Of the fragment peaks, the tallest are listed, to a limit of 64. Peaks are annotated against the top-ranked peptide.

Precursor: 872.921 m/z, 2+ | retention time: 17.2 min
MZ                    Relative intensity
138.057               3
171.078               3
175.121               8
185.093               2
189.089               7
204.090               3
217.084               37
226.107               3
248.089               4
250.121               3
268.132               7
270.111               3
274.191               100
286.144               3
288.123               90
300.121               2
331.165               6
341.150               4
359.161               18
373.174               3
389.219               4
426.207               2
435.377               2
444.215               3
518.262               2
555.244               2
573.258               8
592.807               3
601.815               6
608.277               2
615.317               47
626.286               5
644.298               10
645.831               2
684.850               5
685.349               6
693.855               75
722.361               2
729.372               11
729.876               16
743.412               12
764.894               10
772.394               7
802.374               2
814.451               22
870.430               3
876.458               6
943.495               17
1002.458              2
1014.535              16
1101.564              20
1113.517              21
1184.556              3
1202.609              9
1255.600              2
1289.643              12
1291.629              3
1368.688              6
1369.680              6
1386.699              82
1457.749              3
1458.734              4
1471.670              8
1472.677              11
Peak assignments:
- y1, 175.121
- y2, 274.191
- y3, 389.219
- y4, 518.262
- y5, 615.317
- y6, 743.412
- y7, 814.451
- y8, 943.495
- y9, 1014.535
- y10, 1101.564
- y11, 1202.609
- y11^2+, 601.815
- y12, 1289.643
- y13, 1386.699
- y13^2+, 693.855
- y14, 1457.749
- y14^2+, 729.372
- y15^2+, 764.894
- b2, 217.084
- b3, 288.123
- b4, 359.161
- b7, 644.298
- b9, 802.374
- b11, 1002.458
- b15, 1471.670
- y11-H2O^2+, 592.807
- y13-H2O, 1368.688
- y13-NH3, 1369.680
- y13-H2O^2+, 684.850
- b3-H2O, 270.111
- b4-H2O, 341.150
- b7-H2O, 626.286
- b12-NH3, 1113.517
- a2, 189.089
- a4, 331.165
- internal-PS, 185.093
- internal-PST-H2O, 268.132
- internal-PST, 286.144
- internal-PSTS, 373.174
- internal-PSTSA, 444.215
- internal-PSTSAE, 573.258
- y13-H2O^2+ isotope, 685.349
- y14^2+ isotope, 729.876
- b15 isotope, 1472.677
Proposed peptide: SEAAPSTSAEAKPEDVR [99%]
Share of listed intensity explained: 92% | Backbone bonds with an ion: 15 of 16 | From protein: Nascent polypeptide-associated complex subunit alpha (Nacalpha, Q94518)

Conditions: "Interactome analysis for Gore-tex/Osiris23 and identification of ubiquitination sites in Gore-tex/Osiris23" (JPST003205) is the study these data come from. The sample was obtained from Drosophila melanogaster. Cleaved with trypsin.